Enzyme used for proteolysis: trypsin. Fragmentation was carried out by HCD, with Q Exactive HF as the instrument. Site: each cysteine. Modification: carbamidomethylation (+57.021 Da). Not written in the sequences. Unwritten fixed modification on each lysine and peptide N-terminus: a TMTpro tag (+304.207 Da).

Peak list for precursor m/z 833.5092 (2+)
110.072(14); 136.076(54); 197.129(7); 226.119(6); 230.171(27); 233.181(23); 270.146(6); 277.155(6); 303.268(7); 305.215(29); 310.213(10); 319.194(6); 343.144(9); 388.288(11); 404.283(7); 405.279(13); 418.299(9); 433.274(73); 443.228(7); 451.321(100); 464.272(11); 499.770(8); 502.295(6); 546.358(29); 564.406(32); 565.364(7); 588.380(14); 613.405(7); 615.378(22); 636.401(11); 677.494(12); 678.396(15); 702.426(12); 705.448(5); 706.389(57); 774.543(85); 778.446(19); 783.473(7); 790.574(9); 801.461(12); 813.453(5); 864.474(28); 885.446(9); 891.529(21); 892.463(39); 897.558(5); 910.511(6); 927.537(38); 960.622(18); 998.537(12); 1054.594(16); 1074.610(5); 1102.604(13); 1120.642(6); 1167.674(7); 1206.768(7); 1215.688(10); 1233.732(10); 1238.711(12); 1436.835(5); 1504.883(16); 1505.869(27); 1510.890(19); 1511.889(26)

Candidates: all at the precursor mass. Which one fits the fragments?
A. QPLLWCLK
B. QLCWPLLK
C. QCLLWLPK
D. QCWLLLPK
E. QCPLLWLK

B, i.e. QLCWPLLK.

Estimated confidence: 99%
What each peak is:
305.215,whole tag
405.279,a1
433.274,b1
451.321,y1
546.358,b2
564.406,y2
677.494,y3
678.396,a3
706.389,b3
774.543,y4
864.474,a4
892.463,b4
960.622,y5
1074.610,a6
1102.604,b6
1215.688,b7
1233.732,y7